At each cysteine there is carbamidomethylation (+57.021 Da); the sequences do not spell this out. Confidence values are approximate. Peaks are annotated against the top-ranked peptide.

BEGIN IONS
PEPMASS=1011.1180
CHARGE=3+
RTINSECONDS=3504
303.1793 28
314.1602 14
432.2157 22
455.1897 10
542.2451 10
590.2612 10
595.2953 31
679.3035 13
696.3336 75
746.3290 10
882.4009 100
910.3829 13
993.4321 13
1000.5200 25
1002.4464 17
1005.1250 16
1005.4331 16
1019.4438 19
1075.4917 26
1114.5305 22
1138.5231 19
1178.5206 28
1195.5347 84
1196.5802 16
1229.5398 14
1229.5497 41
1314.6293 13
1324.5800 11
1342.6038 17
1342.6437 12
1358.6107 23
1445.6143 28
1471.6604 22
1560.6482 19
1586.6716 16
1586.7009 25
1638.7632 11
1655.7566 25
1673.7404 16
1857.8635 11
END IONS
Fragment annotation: 303.1793 -> y2, 432.2157 -> y3, 595.2953 -> y4, 696.3336 -> y5, 882.4009 -> y6, 1138.5231 -> y8, 1195.5347 -> y9, 1358.6107 -> y10, 1560.6482 -> y12, 1114.5305 -> b9, 1229.5497 -> b10, 1342.6437 -> b11, 1471.6604 -> b12, 1586.7009 -> b13, 1673.7404 -> b14, 1075.4917 -> b18^2, 679.3035 -> y5-NH3, 993.4321 -> y7-NH3, 1178.5206 -> y9-NH3, 1655.7566 -> b14-H2O, 910.3829 -> b15-NH3^2, 1002.4464 -> b17-H2O^2, 1005.1250 -> parent-H2O^3, 1005.4331 -> parent-NH3^3
Best hit: LNWDDRTVNDLEDSYGQQWTYEQR, probability 99%
Modifications: none
Formula: C131H187N37O47
Calculated monoisotopic mass: 3030.3380 Da
Precursor error: -1.9 ppm
Matched intensity: 75%
Bonds covered: 13 of 23
Source protein: Sodium/potassium-transporting ATPase subunit alpha-3 (Atp1a3, Q6PIC6)
Protein's organism: Mus musculus
Precursor neutral mass: 3030.332 Da
Order taken from the database: L1-N9, Q23-R24

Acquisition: The sample derives from Mus musculus. Experimental condition: time: adult. The protein sample was treated with trypsin for digestion. What were the spectra measured on? TripleTOF 5600.